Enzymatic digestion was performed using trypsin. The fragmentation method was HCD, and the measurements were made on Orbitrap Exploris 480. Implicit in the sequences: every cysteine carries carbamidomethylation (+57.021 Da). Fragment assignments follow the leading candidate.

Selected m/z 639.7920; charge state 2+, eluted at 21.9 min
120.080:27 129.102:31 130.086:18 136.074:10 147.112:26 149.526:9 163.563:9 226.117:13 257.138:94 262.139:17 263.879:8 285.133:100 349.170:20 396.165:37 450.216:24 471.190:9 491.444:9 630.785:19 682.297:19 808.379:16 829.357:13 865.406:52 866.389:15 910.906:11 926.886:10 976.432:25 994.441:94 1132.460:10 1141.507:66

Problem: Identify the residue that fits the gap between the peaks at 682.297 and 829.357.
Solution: The distance between the peaks is 147.060, which fits the residue mass of phenylalanine (F), 147.068.

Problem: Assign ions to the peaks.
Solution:
b2+: 285.133
a2+: 257.138
y9+: 994.441
y10+: 1141.507
y8+: 865.406
b3-H2O+: 396.165
y1-H2O+: 129.102
F immonium: 120.080
y1+: 147.112
y9-H2O+: 976.432
y4+: 450.216
y3+: 349.170
precursor-H2O++: 630.785
b6+: 682.297
y1-NH3+: 130.086
y2+: 262.139
y7+: 808.379
b7+: 829.357
b10+: 1132.460
b4+: 471.190

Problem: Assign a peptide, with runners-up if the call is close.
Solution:
1) HFEGPNFTSDK	99%

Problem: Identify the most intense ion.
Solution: The peak at m/z 285.133 belongs to b2+, i.e. the first 2 residues (HF), charge 1+.

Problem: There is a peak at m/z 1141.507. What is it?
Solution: The peak at m/z 1141.507 is y10+: the last 10 residues (FEGPNFTSDK), charge 1+.

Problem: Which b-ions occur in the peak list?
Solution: b2, b4, b6, b7 and b10.